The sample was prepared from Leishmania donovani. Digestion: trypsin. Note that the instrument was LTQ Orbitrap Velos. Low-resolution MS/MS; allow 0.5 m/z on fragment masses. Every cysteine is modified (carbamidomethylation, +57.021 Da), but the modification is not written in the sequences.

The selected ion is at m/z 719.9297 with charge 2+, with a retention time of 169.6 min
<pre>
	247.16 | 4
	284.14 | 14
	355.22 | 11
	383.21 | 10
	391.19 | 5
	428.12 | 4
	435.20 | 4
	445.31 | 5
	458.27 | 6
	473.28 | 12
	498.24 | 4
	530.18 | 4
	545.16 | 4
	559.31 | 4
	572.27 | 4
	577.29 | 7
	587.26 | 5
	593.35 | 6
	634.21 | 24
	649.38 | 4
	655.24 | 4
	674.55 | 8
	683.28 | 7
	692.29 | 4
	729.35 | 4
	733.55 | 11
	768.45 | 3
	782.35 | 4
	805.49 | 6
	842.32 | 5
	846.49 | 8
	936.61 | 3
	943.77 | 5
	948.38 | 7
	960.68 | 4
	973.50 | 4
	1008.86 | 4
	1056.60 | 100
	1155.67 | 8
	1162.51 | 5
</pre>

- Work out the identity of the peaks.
  1056.60 y9, 634.21 y5, 284.14 b3, 733.55 y6, 355.22 a4, 383.21 b4, 1155.67 y10, 846.49 y7, 577.29 y4, 593.35 b6, 805.49 b8, 391.19 y3, 559.31 y4-H2O

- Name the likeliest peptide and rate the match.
  VAIVPIIVGWTDR, 99%

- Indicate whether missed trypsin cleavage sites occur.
  The peptide contains none.

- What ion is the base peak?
  m/z 1056.60 represents y9, namely the last 9 residues (PIIVGWTDR), charge 1+.